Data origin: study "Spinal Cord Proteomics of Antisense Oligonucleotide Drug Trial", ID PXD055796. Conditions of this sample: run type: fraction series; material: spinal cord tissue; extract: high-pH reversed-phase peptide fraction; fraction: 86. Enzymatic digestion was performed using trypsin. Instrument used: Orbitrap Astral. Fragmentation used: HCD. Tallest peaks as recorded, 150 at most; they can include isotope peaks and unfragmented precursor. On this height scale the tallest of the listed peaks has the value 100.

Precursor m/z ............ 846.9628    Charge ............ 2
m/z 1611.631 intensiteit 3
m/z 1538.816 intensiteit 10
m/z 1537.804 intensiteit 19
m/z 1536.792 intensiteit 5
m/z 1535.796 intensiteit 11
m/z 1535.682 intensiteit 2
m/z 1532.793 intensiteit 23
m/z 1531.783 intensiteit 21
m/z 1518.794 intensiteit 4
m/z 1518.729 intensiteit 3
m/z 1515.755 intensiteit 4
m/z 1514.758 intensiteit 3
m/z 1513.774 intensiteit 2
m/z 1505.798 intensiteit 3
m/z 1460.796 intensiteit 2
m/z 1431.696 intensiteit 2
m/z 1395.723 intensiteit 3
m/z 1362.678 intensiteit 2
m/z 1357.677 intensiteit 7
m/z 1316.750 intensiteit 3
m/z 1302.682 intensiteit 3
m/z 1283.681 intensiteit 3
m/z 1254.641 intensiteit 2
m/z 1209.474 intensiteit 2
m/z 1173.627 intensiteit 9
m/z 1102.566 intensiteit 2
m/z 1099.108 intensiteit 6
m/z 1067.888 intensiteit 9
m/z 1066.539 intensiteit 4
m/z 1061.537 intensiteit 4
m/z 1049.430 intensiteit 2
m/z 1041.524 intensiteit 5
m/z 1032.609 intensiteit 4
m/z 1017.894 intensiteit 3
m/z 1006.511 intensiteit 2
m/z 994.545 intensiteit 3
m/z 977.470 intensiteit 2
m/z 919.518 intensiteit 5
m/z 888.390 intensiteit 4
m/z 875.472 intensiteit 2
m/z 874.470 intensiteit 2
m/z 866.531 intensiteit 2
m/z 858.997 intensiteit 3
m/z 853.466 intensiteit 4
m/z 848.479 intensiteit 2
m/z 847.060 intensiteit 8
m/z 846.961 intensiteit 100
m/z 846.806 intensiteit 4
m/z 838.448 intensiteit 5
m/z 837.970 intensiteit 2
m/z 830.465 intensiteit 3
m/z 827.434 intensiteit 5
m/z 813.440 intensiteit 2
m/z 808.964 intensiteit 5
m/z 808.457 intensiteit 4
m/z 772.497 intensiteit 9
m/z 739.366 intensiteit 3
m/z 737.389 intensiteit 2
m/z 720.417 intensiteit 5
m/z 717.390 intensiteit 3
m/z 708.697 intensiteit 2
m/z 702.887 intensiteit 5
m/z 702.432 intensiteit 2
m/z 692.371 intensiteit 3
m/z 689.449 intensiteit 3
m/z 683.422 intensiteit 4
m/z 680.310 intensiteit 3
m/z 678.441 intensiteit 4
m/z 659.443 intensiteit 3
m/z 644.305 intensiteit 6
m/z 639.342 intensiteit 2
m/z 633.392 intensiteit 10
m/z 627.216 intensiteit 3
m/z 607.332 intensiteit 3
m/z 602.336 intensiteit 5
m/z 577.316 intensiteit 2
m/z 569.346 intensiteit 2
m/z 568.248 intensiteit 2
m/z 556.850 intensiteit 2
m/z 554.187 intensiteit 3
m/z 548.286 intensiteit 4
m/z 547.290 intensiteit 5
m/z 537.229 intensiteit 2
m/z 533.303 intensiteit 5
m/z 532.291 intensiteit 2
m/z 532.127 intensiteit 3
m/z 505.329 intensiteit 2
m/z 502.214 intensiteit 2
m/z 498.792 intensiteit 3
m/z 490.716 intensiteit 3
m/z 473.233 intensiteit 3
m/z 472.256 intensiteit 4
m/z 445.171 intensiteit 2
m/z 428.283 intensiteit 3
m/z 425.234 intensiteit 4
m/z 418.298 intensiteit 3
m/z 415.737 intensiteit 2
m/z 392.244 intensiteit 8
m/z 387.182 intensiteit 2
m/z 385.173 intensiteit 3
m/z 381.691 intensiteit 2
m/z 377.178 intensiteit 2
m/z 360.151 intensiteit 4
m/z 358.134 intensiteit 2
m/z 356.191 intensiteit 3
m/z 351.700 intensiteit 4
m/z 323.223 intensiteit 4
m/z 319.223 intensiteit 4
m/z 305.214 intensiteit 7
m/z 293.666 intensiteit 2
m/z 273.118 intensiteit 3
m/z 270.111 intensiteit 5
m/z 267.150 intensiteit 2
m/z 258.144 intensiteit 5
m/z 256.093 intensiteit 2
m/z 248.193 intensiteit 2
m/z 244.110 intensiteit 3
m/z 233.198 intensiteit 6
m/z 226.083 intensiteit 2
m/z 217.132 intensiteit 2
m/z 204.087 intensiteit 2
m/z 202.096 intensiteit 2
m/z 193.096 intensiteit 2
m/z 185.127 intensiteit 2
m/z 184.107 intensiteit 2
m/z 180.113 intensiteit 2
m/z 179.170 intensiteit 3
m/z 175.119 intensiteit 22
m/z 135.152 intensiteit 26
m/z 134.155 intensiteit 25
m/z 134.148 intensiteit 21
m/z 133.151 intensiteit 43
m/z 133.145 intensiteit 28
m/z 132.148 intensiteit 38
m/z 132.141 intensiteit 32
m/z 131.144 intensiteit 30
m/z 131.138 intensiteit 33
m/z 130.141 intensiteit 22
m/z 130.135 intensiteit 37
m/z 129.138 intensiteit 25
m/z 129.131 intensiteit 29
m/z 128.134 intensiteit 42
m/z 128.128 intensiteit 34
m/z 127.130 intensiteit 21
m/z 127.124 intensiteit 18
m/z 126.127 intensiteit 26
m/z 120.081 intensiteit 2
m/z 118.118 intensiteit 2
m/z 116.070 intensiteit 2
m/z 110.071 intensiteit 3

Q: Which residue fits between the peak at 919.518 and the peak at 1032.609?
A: The separation is 113.091, consistent with leucine or isoleucine (L/I) at residue mass 113.084.

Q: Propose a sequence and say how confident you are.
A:
#1 [TMTpro]-SQLSQALNGLSDR	0.99

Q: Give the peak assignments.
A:
126.127  tag reporter
127.124  tag reporter
127.130  tag reporter
128.128  tag reporter
128.134  tag reporter
129.131  tag reporter
129.138  tag reporter
130.135  tag reporter
130.141  tag reporter
131.138  tag reporter
131.144  tag reporter
132.141  tag reporter
132.148  tag reporter
133.145  tag reporter
133.151  tag reporter
134.148  tag reporter
134.155  tag reporter
135.152  tag reporter
175.119  y1
258.144  int(GLS)
273.118  y2-NH3
305.214  cleaved tag
356.191  int(ALNG)
360.151  y3-NH3
377.178  y3
392.244  b1
472.256  y4-H2O
473.233  y4-NH3
547.290  y5
633.392  b3
644.305  y6-NH3
720.417  b4
827.434  y8-H2O
830.465  b5-H2O
837.970  precursor-H2O^2
838.448  precursor-NH3^2
846.961  precursor^2
919.518  b6
1032.609  b7
1173.627  y11
1283.681  y12-H2O
1316.750  b10
1518.794  b12

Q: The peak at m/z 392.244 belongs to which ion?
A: m/z 392.244: b1, the first residue (S), charge 1+.

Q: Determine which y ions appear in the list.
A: y1, y3, y5 and y11.

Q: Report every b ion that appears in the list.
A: b1, b3, b4, b6, b7, b10 and b12.